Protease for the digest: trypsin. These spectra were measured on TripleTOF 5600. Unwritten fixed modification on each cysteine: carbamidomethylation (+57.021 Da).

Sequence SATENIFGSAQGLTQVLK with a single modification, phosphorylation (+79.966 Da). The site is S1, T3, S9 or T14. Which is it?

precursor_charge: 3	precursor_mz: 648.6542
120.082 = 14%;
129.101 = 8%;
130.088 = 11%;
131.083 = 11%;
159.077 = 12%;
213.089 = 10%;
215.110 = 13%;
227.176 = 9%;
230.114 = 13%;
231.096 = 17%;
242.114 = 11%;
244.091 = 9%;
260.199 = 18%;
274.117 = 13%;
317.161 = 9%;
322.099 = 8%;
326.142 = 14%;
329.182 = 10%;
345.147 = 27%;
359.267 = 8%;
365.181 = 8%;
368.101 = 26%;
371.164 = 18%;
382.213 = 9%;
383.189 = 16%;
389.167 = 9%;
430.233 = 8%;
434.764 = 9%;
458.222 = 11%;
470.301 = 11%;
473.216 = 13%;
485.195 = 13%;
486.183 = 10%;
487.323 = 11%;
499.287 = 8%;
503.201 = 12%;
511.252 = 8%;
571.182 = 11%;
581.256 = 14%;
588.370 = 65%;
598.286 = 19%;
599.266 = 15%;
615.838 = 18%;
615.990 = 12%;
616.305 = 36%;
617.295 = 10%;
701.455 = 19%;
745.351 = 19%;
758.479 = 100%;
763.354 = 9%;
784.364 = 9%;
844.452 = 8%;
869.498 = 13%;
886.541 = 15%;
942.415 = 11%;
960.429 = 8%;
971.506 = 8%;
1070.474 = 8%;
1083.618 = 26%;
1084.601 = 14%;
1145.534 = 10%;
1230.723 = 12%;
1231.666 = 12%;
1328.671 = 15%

A modification at S9 accounts for y5 at 588.370, y6 at 701.455 and y7 at 758.479, whereas one at T14 does not. Compatible with b5 at 503.201, b6 at 616.305 and y12 at 1328.671: S9. Not compatible: T3. S9 accounts for b2 at 159.077, b6 at 616.305 and y12 at 1328.671, which S1 cannot do. Modification site S9, peptide SATENIFGS(ph)AQGLTQVLK.

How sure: high
Peak labels: 758.479 (y7); 588.370 (y5); 616.305 (b6); 1083.618 (y11-H3PO4); 701.455 (y6); 745.351 (b7-H2O); 598.286 (b6-H2O); 260.199 (y2); 615.838 (y12-H3PO4^2+); 886.541 (y8); 1328.671 (y12); 599.266 (b6-NH3); 120.082 (imm F); 869.498 (y8-NH3); 230.114 (internal-TQ); 485.195 (b5-H2O); 615.990 (p-H3PO4^3+); 159.077 (b2); 503.201 (b5); 487.323 (y4); 242.114 (b3-H2O); 130.088 (y1-NH3); 470.301 (y4-NH3); 458.222 (internal-TENI); 131.083 (a2); 329.182 (internal-TQV); 1145.534 (b12-H3PO4); 486.183 (b5-NH3); 389.167 (b4); 763.354 (b7); 434.764 (y8-H2O^2+); 244.091 (internal-EN); 359.267 (y3); 129.101 (y1-H2O); 844.452 (y16-H3PO4^2+); 960.429 (b10-H3PO4)